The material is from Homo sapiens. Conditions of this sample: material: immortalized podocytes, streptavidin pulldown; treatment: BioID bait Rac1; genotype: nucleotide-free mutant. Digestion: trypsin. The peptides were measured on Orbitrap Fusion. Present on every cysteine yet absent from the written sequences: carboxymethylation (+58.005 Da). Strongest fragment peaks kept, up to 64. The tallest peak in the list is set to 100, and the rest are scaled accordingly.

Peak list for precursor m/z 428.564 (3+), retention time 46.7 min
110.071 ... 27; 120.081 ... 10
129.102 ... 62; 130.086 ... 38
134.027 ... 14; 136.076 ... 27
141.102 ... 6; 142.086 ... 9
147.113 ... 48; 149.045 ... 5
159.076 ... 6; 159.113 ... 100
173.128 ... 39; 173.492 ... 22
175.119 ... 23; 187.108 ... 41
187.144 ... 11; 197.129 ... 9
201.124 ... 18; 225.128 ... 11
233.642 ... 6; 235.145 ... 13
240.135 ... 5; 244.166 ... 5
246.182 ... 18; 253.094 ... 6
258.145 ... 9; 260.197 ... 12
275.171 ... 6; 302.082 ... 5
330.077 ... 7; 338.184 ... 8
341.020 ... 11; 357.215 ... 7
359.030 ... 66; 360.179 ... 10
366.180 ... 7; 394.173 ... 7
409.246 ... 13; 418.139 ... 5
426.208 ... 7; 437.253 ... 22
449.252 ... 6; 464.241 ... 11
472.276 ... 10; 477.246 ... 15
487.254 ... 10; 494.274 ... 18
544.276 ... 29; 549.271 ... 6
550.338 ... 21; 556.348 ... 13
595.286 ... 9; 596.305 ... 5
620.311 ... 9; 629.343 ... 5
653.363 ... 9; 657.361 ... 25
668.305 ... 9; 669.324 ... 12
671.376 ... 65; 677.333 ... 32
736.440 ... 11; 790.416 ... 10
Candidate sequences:
  KEVHLGACGALK - 0.99
Modifications: only the fixed ones; Formula: C55H94N16O17S; Calculated monoisotopic mass: 1282.6704 Da; Matched intensity: 28%; Cleavages seen: 8 of 11; Protein match: Catenin delta-1 (CTNND1, O60716); Protein positions: 422-433; Protein's organism: Homo sapiens; Precursor neutral mass: 1282.670 Da
Annotation:
- H immonium, 110.071
- y1-H2O, 129.102
- y1-NH3, 130.086
- y1, 147.113
- b2-H2O, 240.135
- b2, 258.145
- y2, 260.197
- b3, 357.215
- EVH internal, 366.180
- y9^2, 464.241
- b4-NH3, 477.246
- b4, 494.274
- y5, 549.271
- y6, 620.311
- y7, 677.333
- y8, 790.416